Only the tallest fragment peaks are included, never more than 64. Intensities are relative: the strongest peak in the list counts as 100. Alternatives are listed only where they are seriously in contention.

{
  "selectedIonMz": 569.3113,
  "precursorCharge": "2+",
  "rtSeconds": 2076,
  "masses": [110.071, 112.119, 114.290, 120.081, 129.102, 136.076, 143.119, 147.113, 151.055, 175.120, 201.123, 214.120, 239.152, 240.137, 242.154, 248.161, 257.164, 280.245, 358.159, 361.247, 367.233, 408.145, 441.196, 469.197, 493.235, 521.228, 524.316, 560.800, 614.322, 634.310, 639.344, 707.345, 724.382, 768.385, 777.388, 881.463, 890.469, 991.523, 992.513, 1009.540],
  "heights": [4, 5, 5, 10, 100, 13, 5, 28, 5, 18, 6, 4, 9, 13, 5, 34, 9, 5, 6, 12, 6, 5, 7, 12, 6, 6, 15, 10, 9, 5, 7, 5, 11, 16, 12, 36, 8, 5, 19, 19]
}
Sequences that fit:
#1 KQLEDYLTK (0.99)
PTMs: none | Calculated monoisotopic mass: 1136.6077 Da | Mass error: +0.3 ppm | Bonds covered: 8 of 8 | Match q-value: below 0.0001 | Protein: Phospholipase D1 (PLD1, Q13393) | Location: 181-189 | Taxon: Homo sapiens
What each peak is: y1-H2O 129.102, Y immonium 136.076, y1 147.113, b2-H2O 239.152, b2-NH3 240.137, internal-QL 242.154, y2 248.161, b2 257.164, y3 361.247, internal-EDY 408.145, internal-DYLT 493.235, internal-LEDY 521.228, y4 524.316, precursor-NH3^2 560.800, b5 614.322, y5 639.344, y6 768.385, b6 777.388, y7 881.463, b7 890.469, b8 991.523, y8-NH3 992.513, y8 1009.540

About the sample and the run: The sample analysed here came from Homo sapiens. The sample: strain: ARPE-19; material: late endosomes; genotype: wild type. Enzyme: trypsin. The data come from Q Exactive HF.